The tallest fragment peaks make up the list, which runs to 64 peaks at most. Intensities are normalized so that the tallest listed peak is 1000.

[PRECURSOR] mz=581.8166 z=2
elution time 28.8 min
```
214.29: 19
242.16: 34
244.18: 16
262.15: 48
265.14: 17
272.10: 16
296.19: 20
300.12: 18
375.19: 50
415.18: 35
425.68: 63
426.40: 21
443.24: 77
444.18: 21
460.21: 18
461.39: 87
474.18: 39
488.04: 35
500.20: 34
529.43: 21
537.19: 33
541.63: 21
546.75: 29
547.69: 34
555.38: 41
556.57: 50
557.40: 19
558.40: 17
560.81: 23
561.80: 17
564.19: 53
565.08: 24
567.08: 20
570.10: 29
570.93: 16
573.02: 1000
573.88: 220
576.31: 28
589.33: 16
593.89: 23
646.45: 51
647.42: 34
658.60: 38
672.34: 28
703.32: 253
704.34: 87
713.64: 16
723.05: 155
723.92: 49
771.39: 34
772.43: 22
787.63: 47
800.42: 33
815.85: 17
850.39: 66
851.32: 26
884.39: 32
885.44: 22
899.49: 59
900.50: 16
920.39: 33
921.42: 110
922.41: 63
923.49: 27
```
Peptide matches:
- QIAFGGDVISR 0.99
PTMs: none; Chemical formula: C51H83N15O16; Calculated mass: 1161.6142 Da; Precursor error: +3.8 ppm; Backbone bonds with an ion: 6 of 10; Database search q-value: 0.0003
Fragment annotation: 242.16 (b2) | 262.15 (y2) | 296.19 (b3-NH3) | 375.19 (y3) | 425.68 (y8(2+)) | 443.24 (b4-NH3) | 444.18 (b4-NH3+i) | 460.21 (b4) | 461.39 (y9(2+)) | 474.18 (y4) | 500.20 (b5-NH3) | 573.02 (parent-H2O(2+)) | 672.34 (b7-NH3) | 703.32 (y7) | 704.34 (y7+i) | 771.39 (b8-NH3) | 772.43 (b8-NH3+i) | 850.39 (y8) | 851.32 (y8+i) | 884.39 (b9-NH3) | 885.44 (b9-NH3+i) | 921.42 (y9) | 922.41 (y9+i)

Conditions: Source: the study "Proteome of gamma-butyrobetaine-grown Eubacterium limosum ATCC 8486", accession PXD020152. The sample originates from Eubacterium limosum. Sample details: strain: ATCC 8486; genome: CP019962.1; material: cells; treatment: gamma-butyrobetaine as growth substrate; dose: 50 mM; medium: defined anaerobic low salt medium. enzyme=trypsin. For these measurements the instrument was Orbitrap Fusion. Low-resolution MS/MS; allow 0.5 m/z on fragment masses.